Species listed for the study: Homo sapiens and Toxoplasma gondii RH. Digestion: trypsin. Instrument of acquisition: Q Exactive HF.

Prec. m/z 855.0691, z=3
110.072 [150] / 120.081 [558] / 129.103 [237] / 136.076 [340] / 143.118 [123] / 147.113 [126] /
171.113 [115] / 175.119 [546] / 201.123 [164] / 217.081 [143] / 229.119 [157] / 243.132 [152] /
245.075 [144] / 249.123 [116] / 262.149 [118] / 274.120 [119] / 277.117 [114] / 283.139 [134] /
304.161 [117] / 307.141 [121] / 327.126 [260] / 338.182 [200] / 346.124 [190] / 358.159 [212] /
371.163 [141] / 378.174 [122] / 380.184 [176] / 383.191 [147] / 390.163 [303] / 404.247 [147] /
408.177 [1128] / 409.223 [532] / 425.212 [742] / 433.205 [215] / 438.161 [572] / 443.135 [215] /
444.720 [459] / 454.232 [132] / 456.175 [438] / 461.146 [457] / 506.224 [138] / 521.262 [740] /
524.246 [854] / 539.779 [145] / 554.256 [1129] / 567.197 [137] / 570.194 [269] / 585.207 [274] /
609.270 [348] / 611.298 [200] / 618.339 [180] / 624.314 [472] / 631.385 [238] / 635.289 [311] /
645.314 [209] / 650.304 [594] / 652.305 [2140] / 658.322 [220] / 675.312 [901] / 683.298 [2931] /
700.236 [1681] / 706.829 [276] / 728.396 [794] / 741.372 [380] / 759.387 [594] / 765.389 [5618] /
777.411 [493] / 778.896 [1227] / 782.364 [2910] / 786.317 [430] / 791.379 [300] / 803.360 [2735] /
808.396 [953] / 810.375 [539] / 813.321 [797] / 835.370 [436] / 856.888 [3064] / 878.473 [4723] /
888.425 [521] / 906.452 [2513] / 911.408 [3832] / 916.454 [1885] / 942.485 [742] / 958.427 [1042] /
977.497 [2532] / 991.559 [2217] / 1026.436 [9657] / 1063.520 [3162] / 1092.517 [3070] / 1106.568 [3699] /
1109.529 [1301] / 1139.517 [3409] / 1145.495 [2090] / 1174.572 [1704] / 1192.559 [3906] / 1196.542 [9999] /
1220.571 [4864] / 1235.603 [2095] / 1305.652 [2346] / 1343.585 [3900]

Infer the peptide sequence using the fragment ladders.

Since the precursor at m/z 855.0691 has charge 3+, its neutral mass is 2562.185 Da.

y ladder (C-terminus first), start = water + proton (19.018):
y1 175.119: +156.101 = R
y2 338.182: +163.063 = Y
y3 425.212: +87.030 = S
y4 554.256: +129.044 = E
y5 683.298: +129.042 = E
y6 782.364: +99.066 = V
y7 911.408: +129.044 = E
y8 1026.436: +115.028 = D
y9 1139.517: +113.081 = L/I
y10 1196.542: +57.025 = G
From: last y ion; to: whole peptide (MH+); difference: 1366.65 = a stretch of undetermined residues

b ions: N-terminus first, starting mass one proton (1.007):
b 777.411: +776.404 = a stretch of undetermined residues
b 906.452: +129.041 = E
b 977.497: +71.045 = A
b 1092.517: +115.020 = D
b 1220.571: +128.054 = Q

Across the two ladders, b 1220.571 to the complement of y 1196.542: 147.09 = F

These steps get as far as <776.404>EADQFGLDEVEESYR, leaving the gaps open. Read L as L or I.

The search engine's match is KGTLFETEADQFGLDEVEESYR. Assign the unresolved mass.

776.404 = KGTLFET (calculated 776.407)
Whole peptide: calculated 2562.176 Da, measured 2562.185.

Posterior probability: 99%
Peaks accounted for: 175.119 y(1) +R; 338.182 y(2) +Y; 425.212 y(3) +S; 554.256 y(4) +E; 683.298 y(5) +E; 782.364 y(6) +V; 911.408 y(7) +E; 1026.436 y(8) +D; 1139.517 y(9) +L; 1196.542 y(10) +G; 777.411 b(7); 906.452 b(8) +E; 977.497 b(9) +A; 1092.517 b(10) +D; 1220.571 b(11) +Q; 444.720 b(8)-18^2; 675.312 b(12)-18^2; 143.118 int. GL-28; 171.113 int. GL; 201.123 int. LD-28; 217.081 int. ES; 229.119 int. LD; 245.075 int. DE; 249.123 int. FE-28; 277.117 int. FE; 346.124 int. EES; 358.159 int. LDE; 433.205 int. FGLD; 120.081 immonium F; 136.076 immonium Y
Looks chimeric with: QQSEEDLLLQDFSR [z=2] - 262.149 y(2); 524.246 y(4); 652.305 y(5); 765.389 y(6); 878.473 y(7); 991.559 y(8)